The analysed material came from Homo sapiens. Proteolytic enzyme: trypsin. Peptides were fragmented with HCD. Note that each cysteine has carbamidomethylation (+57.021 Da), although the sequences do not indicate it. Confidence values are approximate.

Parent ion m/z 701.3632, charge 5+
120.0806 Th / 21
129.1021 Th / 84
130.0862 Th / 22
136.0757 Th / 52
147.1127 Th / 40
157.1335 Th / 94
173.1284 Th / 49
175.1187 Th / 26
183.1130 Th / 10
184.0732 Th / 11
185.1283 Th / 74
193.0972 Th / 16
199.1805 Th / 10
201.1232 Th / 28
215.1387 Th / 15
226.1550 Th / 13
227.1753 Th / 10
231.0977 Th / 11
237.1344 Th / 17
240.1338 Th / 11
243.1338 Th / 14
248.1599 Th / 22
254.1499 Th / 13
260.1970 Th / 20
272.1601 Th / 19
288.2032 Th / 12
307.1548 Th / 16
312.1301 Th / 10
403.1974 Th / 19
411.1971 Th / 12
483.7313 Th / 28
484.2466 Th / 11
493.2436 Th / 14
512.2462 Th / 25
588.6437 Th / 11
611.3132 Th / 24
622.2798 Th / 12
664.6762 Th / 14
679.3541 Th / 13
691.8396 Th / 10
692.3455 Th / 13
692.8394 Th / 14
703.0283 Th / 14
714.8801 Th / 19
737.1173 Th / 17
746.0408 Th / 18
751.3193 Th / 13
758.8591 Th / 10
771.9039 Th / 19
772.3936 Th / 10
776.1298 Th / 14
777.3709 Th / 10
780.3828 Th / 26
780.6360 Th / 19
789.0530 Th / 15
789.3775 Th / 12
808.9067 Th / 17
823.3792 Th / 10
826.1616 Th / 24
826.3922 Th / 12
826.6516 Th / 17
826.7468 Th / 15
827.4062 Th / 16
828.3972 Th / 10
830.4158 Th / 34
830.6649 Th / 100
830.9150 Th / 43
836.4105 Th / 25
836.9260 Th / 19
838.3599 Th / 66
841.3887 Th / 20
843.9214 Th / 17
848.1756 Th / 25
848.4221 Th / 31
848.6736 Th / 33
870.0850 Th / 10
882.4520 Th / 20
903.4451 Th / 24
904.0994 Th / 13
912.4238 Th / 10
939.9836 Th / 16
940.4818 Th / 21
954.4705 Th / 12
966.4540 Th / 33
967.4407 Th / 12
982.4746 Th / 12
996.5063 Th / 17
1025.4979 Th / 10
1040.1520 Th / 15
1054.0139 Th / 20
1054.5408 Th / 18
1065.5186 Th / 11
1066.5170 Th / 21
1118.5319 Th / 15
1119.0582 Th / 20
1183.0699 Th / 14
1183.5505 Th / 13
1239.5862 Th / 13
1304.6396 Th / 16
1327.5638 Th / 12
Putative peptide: LASLSSHVTELEEDLDTARKDLIKSEEMNTK
Probability: 99%
PTMs: none
Elemental formula: C147H248N40O56S
Monoisotopic mass: 3501.7509 Da
Precursor error: +8.2 ppm
Protein's organism: Homo sapiens
Observed mass: 3501.780 Da
Residues whose order the peaks leave open: L1-A2, L4-V8, T9-E10, T17-I23, M28-N29
Peak assignments: 129.10 y1-H2O; 130.09 y1-NH3; 147.11 y1; 157.13 a2; 185.13 b2; 248.16 y2; 254.15 b3-H2O; 272.16 b3; 312.13 internal SSH; 411.20 internal SSHV; 483.73 y8 2+; 493.24 y4; 588.64 y15 3+; 622.28 y5; 664.68 y17 3+; 703.03 y18 3+; 746.04 y19 3+; 751.32 y6; 789.05 y20 3+; 826.75 y21 3+; 838.36 y7; 903.45 y23 3+; 939.98 y16 2+; 940.48 y16 2+ iso1; 966.45 y8; 1025.50 b19-H2O 2+; 1183.07 y20 2+